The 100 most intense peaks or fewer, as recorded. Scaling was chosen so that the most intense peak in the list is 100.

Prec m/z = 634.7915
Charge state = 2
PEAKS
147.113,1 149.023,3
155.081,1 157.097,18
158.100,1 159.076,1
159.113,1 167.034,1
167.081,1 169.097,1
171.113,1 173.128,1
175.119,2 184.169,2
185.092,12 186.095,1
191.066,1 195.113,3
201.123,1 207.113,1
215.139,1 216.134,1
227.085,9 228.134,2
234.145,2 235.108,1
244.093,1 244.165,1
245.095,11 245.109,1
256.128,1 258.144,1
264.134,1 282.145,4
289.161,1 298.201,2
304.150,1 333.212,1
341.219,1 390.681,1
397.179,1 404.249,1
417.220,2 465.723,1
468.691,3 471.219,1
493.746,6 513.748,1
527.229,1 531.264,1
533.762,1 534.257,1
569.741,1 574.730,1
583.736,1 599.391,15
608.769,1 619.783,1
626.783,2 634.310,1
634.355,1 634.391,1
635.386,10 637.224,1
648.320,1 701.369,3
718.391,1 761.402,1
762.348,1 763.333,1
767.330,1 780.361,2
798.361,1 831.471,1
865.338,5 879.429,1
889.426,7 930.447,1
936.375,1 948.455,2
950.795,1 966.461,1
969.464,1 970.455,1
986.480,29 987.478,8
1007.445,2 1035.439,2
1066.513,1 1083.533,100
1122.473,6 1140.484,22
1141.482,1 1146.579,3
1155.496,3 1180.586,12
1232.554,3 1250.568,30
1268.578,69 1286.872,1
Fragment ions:
m/z 147.113: y1
m/z 234.145: y2
m/z 333.212: y3
m/z 404.249: y4
m/z 798.361: y7
m/z 1155.496: y10
m/z 228.134: b2
m/z 471.219: b4
m/z 865.338: b7
m/z 936.375: b8
m/z 1035.439: b9
m/z 1122.473: b10
m/z 216.134: y2-H2O
m/z 780.361: y7-H2O
m/z 390.681: y7-H2O++
m/z 569.741: y10-NH3++
m/z 1007.445: a9
m/z 1268.578: precursor
Candidate: LNQDQLDAVSK with a calcium ion in place of two protons (+37.947 Da) (unlocalised)
Estimated confidence: 0.40
Runners-up: something unlisted (0.60)
Measured neutral mass: 1267.568 Da

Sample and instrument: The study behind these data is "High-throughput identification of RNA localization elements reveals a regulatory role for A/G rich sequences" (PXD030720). Sample organism: Mus musculus. Conditions of this sample: material: RNA pull-down eluate from differentiated neuronal cell lysate; extract: desthiobiotinylated RNA affinity purification. Digestion enzyme: trypsin. The data come from Q Exactive HF. Fragment peaks have been charge-reduced to 1+ wherever their charge could be determined.